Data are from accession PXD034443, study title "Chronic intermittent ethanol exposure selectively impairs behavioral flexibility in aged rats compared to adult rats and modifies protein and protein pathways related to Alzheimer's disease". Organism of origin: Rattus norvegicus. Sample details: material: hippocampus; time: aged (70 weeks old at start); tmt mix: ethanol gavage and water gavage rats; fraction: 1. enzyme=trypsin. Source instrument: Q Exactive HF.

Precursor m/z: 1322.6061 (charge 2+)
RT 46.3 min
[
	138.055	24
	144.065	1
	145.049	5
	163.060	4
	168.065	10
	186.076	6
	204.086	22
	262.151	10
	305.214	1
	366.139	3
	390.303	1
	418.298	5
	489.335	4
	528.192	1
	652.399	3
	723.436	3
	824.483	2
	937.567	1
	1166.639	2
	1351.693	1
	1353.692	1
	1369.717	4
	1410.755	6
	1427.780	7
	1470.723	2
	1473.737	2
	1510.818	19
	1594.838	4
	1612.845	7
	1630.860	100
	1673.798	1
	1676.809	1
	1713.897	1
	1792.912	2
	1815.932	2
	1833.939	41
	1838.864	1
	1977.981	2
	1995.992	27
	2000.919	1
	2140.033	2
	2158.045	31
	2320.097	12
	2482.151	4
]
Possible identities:
- [TMTpro]-LAYATIN[Glycan:HexNAc2Hex5]DSR | 90%
Mods: a TMTpro tag on the N-terminus and an N-glycan of composition HexNAc2Hex5 on N7; Formula: C102[13C]7H179N17[15N]2O55; Monoisotopic mass: 2643.1969 Da; Cleavages seen: 7 of 9; Protein match: A-type potassium channel modulatory protein DPP6 (Dpp6, P46101); Precursor neutral mass: 2643.198 Da; Residues the ladder does not order: N7-D8, S9-R10
Fragment annotation: oxonium HexNAc fragment 138.055 | oxonium HexNAc fragment 144.065 | oxonium HexNAc-2H2O 168.065 | oxonium HexNAc-H2O 186.076 | oxonium HexNAc 204.086 | y2 262.151 | cleaved tag 305.214 | oxonium HexHexNAc 366.139 | a1 390.303 | b1 418.298 | b2 489.335 | oxonium Hex2HexNAc 528.192 | b3 652.399 | b4 723.436 | b5 824.483 | b6 937.567 | b8 1166.639 | Y0 1427.780 | Y1 1630.860 | Y2 1833.939 | Y3 1995.992 | Y4 2158.045 | Y5 2320.097